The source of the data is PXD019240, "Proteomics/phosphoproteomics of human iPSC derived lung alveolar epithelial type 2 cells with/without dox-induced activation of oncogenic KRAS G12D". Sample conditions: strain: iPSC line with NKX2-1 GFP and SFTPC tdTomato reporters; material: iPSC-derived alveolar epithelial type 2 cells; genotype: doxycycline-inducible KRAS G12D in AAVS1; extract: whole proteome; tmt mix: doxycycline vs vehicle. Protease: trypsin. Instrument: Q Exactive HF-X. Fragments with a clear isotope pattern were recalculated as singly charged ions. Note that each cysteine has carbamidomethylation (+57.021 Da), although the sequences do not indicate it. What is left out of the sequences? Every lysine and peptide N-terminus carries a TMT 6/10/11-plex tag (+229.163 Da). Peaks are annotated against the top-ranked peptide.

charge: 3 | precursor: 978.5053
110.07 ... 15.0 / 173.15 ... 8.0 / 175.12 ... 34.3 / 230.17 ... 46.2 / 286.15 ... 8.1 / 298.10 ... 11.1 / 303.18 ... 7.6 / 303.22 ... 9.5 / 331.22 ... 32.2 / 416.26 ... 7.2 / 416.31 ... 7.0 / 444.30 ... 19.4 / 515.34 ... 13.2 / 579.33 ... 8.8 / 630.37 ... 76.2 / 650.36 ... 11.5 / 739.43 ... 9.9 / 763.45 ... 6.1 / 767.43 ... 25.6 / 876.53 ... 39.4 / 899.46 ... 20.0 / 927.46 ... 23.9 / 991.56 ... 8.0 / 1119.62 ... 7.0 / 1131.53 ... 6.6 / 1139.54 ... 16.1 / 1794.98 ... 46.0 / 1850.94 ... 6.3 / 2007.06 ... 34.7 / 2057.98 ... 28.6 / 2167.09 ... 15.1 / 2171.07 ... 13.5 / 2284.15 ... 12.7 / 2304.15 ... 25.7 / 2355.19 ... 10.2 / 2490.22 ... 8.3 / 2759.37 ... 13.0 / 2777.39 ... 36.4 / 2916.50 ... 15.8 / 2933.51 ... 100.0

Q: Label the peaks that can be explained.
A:
| m/z | ion |
|---|---|
| 175.12 | y1 |
| 303.18 | y2 |
| 416.26 | y3 |
| 579.33 | y4 |
| 650.36 | y5 |
| 763.45 | y6 |
| 876.53 | y7 |
| 991.56 | y8 |
| 1119.62 | y9 |
| 1794.98 | y13 |
| 2007.06 | y15 |
| 2167.09 | y16 |
| 2304.15 | y17 |
| 2490.22 | y19 |
| 331.22 | b1 |
| 444.30 | b2 |
| 515.34 | b3 |
| 630.37 | b4 |
| 767.43 | b5 |
| 927.46 | b6 |
| 1139.54 | b8 |
| 2057.98 | b14 |
| 2171.07 | b15 |
| 2284.15 | b16 |
| 2355.19 | b17 |
| 286.15 | y2-NH3 |
| 303.22 | a1 |
| 416.31 | a2 |
| 739.43 | a5 |
| 899.46 | a6 |
| 2933.51 | precursor |
| 298.10 | internal HC |
| 110.07 | H immonium |
| 230.17 | tag ion |

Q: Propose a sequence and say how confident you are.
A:
1. TIADHCPDSACKQDLLAYLQR	0.99

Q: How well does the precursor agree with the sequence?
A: The deviation from the calculated m/z of 978.5053 is 0.0 ppm.